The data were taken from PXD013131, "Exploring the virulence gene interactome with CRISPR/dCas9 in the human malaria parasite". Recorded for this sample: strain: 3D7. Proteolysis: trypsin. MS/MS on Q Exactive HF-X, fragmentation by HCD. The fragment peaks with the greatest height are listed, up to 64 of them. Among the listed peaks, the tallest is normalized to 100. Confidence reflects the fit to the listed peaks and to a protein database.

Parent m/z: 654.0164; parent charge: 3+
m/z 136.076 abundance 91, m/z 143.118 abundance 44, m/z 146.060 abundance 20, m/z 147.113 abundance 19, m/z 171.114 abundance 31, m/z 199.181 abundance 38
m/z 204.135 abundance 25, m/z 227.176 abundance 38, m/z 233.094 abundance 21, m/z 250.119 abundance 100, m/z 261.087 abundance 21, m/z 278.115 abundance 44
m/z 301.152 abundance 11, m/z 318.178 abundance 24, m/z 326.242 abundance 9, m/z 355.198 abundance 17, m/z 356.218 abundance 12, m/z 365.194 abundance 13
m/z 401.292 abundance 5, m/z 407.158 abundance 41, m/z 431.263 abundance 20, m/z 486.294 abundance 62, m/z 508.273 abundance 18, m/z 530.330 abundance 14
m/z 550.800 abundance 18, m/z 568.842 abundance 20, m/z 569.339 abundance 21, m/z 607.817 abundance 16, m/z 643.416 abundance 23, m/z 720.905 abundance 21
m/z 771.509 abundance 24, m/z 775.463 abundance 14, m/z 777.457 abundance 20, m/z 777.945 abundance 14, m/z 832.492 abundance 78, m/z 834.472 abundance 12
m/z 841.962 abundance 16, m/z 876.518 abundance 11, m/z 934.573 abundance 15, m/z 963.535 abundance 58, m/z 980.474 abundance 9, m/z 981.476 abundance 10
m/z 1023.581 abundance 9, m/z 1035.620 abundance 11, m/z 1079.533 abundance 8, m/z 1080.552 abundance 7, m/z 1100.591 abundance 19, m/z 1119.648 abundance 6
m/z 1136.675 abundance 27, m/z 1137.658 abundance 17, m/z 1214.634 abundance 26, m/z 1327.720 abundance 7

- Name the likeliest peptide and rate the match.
  NYEIILNHMGSSSLLIR - 0.99

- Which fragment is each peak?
  401.292 is y3, 775.463 is y7, 832.492 is y8, 963.535 is y9, 1100.591 is y10, 550.800 is y10^2, 1214.634 is y11, 607.817 is y11^2, 1327.720 is y12, 720.905 is y13^2, 841.962 is y15^2, 278.115 is b2, 407.158 is b3, 261.087 is b2-NH3, 250.119 is a2, 199.181 is internal II-CO, 227.176 is internal II, 356.218 is internal EII, 365.194 is internal LNH, 136.076 is imm Y

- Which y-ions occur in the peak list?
  y3, y7, y8, y9, y10, y11, y12, y13 and y15.

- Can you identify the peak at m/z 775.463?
  Peak m/z 775.463 -> y7: the last 7 residues (SSSLLIR), charge 1+.

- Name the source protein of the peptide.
  Importin-7, putative (PF3D7_0706000, C0H4L1), residues 532 to 548.